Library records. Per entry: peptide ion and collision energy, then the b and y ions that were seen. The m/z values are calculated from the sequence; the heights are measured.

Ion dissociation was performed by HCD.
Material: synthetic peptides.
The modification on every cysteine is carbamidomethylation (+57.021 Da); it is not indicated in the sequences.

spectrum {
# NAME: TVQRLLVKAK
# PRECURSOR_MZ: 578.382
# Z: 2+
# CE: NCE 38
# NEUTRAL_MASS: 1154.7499
m/z  intensité  attribution
147.113  81.6  y1
201.123  12.4  b2
218.150  77.0  y2
346.245  27.1  y3
485.283  20.0  b4
505.329  33.9  b9++
598.367  26.6  b5
711.451  59.6  b6
810.520  82.0  b7
938.615  100.0  b8
955.641  10.5  y8
1009.652  15.0  b9
}

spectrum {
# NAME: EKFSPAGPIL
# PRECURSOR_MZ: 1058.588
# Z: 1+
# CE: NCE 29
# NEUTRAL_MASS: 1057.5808
m/z  intensité  attribution
245.186  0.9  y2
258.145  2.2  b2
342.239  12.2  y3
399.260  11.9  y4
405.213  3.2  b3
470.297  2.5  y5
492.245  7.3  b4
567.350  100.0  y6
589.298  2.4  b5
654.382  27.1  y7
660.335  12.4  b6
717.357  14.8  b7
801.451  4.6  y8
814.409  1.7  b8
927.493  21.1  b9
929.545  3.1  y9
}

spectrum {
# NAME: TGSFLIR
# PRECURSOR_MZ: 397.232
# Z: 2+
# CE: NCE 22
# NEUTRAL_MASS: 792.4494
m/z  intensité  attribution
159.076  65.2  b2
175.119  11.6  y1
246.108  22.2  b3
274.681  3.6  y4++
288.203  25.9  y2
318.197  10.3  y5++
346.708  1.1  y6++
393.177  3.5  b4
401.287  66.0  y3
506.261  2.9  b5
548.355  57.4  y4
619.345  0.5  b6
635.388  100.0  y5
692.409  51.6  y6
}

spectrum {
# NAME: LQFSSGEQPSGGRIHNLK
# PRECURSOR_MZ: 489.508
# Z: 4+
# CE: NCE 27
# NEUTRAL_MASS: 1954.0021
m/z  intensité  attribution
147.113  1.5  y1
242.150  10.9  b2
260.197  1.1  y2
360.209  17.2  y10+++
374.240  1.2  y3
389.218  3.8  b3
402.895  0.1  y11+++
447.767  3.4  y8++
476.250  2.7  b4
491.283  10.6  y9++
493.927  0.3  y14+++
511.299  0.5  y4
522.938  0.4  y15+++
539.809  100.0  y10++
563.282  1.5  b5
571.960  0.5  y16+++
603.639  0.5  b17+++
603.839  3.3  y11++
620.304  5.5  b6
624.383  0.2  y5
668.360  0.9  y12++
696.871  2.0  y13++
722.863  0.5  b14++
740.387  4.7  y14++
749.346  5.1  b7
783.903  2.3  y15++
877.405  0.8  b8
894.527  0.7  y8
981.559  0.9  y9
1078.612  0.3  y10
}

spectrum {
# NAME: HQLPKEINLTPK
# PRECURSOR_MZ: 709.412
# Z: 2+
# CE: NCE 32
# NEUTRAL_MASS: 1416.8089
m/z  intensité  attribution
147.113  24.3  y1
244.166  100.0  y2
266.125  81.9  b2
345.213  13.7  y3
379.209  46.8  b3
520.311  6.4  y9++
537.309  4.0  b9++
572.340  9.0  y5
640.882  8.4  y11++
685.424  4.6  y6
814.467  6.2  y7
846.483  4.6  b7
942.562  4.9  y8
960.526  6.2  b8
1039.615  66.2  y9
1073.610  7.1  b9
1152.699  36.3  y10
1174.658  24.7  b10
1280.757  6.7  y11
}

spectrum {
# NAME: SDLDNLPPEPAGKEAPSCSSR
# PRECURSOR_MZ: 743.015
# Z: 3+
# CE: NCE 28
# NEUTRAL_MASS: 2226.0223
m/z  intensité  attribution
175.119  4.6  y1
203.066  2.0  b2
255.110  0.9  y4++
316.150  1.9  b3
431.177  2.0  b4
545.220  3.7  b5
596.246  1.1  y5
623.796  6.7  y12++
658.304  9.1  b6
688.317  1.2  y13++
693.298  3.4  y6
736.844  6.3  y14++
764.336  1.6  y7
785.370  100.0  y15++
841.912  4.2  y16++
893.378  2.0  y8
898.933  4.2  y17++
956.447  4.6  y18++
1246.584  2.6  y12
}

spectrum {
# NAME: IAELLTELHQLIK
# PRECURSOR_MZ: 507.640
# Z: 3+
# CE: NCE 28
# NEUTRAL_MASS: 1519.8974
m/z  intensité  attribution
147.113  10.3  y1
185.128  36.1  b2
187.144  0.8  y3++
260.197  4.7  y2
314.171  19.8  b3
319.703  0.8  y5++
373.281  3.2  y3
376.245  2.5  y6++
427.255  4.7  b4
440.766  2.1  y7++
491.290  18.5  y8++
501.340  6.9  y4
540.339  0.6  b5
547.832  31.7  y9++
574.819  0.8  b10++
604.374  31.2  y10++
631.361  0.5  b11++
638.398  12.3  y5
668.895  78.5  y11++
704.414  100.0  y12++
751.482  10.1  y6
770.429  0.8  b7
880.525  12.8  y7
981.573  27.7  y8
1094.657  11.2  y9
1148.631  3.0  b10
1207.741  2.1  y10
1261.715  3.4  b11
}

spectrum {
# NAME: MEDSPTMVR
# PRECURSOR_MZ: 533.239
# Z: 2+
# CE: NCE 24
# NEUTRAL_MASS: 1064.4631
m/z  intensité  attribution
175.119  4.7  y1
261.090  53.7  b2
274.187  3.7  y2
302.168  3.6  y5++
345.684  1.2  y6++
376.117  15.1  b3
405.228  2.5  y3
463.149  13.0  b4
467.719  2.4  y8++
506.276  3.0  y4
560.202  0.7  b5
603.328  44.9  y5
661.250  0.5  b6
690.360  27.5  y6
792.290  0.8  b7
805.387  100.0  y7
891.359  0.9  b8
934.430  31.8  y8
}

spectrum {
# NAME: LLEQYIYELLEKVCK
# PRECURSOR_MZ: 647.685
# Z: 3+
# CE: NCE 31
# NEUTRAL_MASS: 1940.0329
m/z  intensité  attribution
136.075  43.1  immonium Y
147.113  18.2  y1
227.175  61.4  b2
307.143  27.5  y2
356.218  8.6  b3
388.720  8.8  y6++
445.262  9.2  y7++
509.784  9.5  y8++
534.307  16.3  y4
591.315  37.2  y9++
647.857  79.3  y10++
663.349  29.3  y5
729.389  41.7  y11++
776.433  25.8  y6
793.418  32.0  y12++
857.940  100.0  y13++
889.518  31.8  y7
914.482  33.3  y14++
1018.560  26.9  y8
1052.530  10.8  b8
1181.623  50.0  y9
1294.708  14.5  y10
1457.771  13.3  y11
}